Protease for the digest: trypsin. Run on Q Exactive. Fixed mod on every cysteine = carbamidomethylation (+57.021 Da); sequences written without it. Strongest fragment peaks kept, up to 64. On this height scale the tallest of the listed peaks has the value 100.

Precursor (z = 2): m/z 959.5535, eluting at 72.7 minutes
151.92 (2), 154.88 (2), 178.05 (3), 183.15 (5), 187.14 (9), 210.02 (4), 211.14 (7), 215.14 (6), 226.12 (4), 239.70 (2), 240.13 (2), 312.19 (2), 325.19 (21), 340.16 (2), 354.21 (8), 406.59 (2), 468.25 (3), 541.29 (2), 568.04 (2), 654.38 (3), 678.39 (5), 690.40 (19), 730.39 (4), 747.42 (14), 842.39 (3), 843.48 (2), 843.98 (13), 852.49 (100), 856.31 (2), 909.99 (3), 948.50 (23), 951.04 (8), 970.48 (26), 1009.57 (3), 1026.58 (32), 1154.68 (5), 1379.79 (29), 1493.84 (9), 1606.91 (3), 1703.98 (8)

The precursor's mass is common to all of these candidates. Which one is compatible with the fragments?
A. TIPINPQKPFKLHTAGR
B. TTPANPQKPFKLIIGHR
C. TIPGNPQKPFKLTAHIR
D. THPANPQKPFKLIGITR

TIPINPQKPFKLHTAGR, labeled A.

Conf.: 0.99
Annotation: {"int IP-28": 183.15, "a2": 187.14, "int IP": 211.14, "b2": 215.14, "int PQ": 226.12, "b3": 312.19, "int PIN": 325.19, "int NPQ": 340.16, "int PQK": 354.21, "int NPQK": 468.25, "y5": 541.29, "y6": 654.38, "int PINPQK": 678.39, "y12^2": 690.40, "y13^2": 747.42, "y15-18^2": 843.48, "b15^2": 843.98, "y15^2": 852.49, "parent-17^2": 951.04, "y9-17": 1009.57, "y9": 1026.58, "y10": 1154.68, "y12": 1379.79, "y13": 1493.84, "y14": 1606.91, "y15": 1703.98}